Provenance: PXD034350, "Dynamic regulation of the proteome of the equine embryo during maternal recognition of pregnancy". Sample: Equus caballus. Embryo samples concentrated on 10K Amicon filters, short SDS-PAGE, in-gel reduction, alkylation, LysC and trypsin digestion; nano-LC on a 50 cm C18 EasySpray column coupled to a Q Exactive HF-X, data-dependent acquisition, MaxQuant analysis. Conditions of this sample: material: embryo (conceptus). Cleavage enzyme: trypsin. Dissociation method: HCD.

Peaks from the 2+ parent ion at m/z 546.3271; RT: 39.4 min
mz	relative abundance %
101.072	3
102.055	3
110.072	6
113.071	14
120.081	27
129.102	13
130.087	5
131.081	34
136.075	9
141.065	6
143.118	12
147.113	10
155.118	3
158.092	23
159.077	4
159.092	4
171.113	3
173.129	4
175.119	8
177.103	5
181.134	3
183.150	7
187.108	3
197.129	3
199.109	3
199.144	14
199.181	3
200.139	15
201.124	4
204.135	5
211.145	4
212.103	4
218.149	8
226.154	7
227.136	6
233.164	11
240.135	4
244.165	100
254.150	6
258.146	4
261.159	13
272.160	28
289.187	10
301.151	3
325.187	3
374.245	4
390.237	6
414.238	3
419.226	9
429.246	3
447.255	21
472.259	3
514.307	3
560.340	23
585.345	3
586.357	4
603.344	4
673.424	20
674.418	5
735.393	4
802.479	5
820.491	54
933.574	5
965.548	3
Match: (cam)-TLFLLGTAAK (likely)
Precursor neutral mass: 1090.640 Da
Assignments:
| m/z | ion |
|---|---|
| 244.165 | a2 |
| 820.491 | y8 |
| 131.081 | a1 |
| 272.160 | b2 |
| 120.081 | Imm-F |
| 560.340 | y6 |
| 447.255 | y5 |
| 673.424 | y7 |
| 200.139 | y2-H2O |
| 129.102 | y1-H2O |
| 261.159 | internal LF |
| 143.118 | internal LG-CO |
| 233.164 | internal LF-CO |
| 289.187 | y3 |
| 147.113 | y1 |
| 419.226 | b3 |
| 218.149 | y2 |
| 390.237 | y4 |
| 254.150 | b2-H2O |
| 130.087 | y1-NH3 |
| 802.479 | y8-H2O |
| 933.574 | y9 |
| 201.124 | y2-NH3 |
| 159.077 | b1 |
| 374.245 | internal LFL |
| 514.307 | b4-H2O |
| 301.151 | internal GTAA |
| 171.113 | internal LG |
| 429.246 | y5-H2O |